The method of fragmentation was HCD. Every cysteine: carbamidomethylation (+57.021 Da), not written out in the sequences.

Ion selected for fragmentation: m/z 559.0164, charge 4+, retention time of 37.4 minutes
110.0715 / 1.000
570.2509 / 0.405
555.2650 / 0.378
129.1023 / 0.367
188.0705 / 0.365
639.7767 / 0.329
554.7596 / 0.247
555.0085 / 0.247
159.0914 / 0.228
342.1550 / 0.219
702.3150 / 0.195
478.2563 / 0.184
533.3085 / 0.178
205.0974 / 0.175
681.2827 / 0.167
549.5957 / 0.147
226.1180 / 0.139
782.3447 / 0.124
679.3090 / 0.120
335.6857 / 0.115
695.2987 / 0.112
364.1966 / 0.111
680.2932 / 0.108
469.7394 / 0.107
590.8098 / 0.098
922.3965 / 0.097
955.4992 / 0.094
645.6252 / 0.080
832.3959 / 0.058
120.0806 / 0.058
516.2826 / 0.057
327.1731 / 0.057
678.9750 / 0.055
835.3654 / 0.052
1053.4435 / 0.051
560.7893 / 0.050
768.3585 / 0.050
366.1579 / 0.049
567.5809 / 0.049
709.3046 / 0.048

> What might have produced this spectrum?
KAVSFHGVEPQMSHQPMHW (firm, 99%)

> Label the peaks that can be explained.
110.0715 → imm. H
120.0806 → imm. F
159.0914 → imm. W
205.0974 → y1
226.1180 → int. PQ
327.1731 → b6-17(2+)
335.6857 → b6(2+)
342.1550 → y2
364.1966 → b7(2+)
366.1579 → int. PMH
469.7394 → b9-17(2+)
478.2563 → b9(2+)
516.2826 → b5-17
533.3085 → b5
554.7596 → precursor-17(4+)
555.0085 → precursor-17(4+) M+1
555.2650 → b15(3+)
567.5809 → y14(3+)
570.2509 → y4
590.8098 → b11(2+)
639.7767 → y10(2+)
645.6252 → y16(3+)
681.2827 → y5-17
695.2987 → y11-18(2+)
702.3150 → y18(3+)
709.3046 → int. PQMSHQ
782.3447 → y13(2+)
832.3959 → b15(2+)
835.3654 → y6
922.3965 → y7
955.4992 → b9
1053.4435 → y8

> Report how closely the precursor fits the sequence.
The expected m/z is 559.0162, making the error +0.4 ppm.

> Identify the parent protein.
Testis-specific serine kinase substrate (TSKS, Q9UJT2), residues 51 to 69.